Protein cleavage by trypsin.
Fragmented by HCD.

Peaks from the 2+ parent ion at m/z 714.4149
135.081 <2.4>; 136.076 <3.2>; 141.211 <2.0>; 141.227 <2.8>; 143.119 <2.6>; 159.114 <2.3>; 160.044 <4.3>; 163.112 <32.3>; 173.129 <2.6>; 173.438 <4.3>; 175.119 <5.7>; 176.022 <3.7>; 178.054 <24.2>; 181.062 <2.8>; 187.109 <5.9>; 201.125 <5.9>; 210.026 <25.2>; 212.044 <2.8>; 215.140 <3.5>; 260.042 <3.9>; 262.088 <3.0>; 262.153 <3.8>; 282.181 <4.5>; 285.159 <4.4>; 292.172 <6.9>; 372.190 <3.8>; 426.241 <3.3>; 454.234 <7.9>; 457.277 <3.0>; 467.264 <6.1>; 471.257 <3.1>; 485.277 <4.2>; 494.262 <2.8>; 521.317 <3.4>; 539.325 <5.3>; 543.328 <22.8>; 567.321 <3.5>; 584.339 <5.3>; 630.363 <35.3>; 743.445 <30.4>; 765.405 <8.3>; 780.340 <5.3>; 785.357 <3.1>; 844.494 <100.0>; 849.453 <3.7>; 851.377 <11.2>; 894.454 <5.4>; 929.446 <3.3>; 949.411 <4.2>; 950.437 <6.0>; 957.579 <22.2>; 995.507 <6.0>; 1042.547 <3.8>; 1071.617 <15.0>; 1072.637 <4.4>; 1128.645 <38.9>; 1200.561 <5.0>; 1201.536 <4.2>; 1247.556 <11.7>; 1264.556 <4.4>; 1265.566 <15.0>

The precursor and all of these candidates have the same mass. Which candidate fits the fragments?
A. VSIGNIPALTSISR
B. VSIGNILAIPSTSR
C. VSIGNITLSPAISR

Selected: C, VSIGNITLSPAISR. The b and y ions that match come to 9 for A, 9 for B and 12 for C.

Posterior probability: 99%
Peak labels: a(2) = 159.114; int SI-CO = 173.129; y(1) = 175.119; b(2) = 187.109; int SI = 201.125; int IT = 215.140; y(2) = 262.153; b(3)-H2O = 282.181; int IGN = 285.159; int SIGN = 372.190; b(5)-NH3 = 454.234; b(5) = 471.257; y(5) = 543.328; b(6)-NH3 = 567.321; b(6) = 584.339; y(6) = 630.363; y(7) = 743.445; y(8) = 844.494; y(9) = 957.579; y(10) = 1071.617; y(11) = 1128.645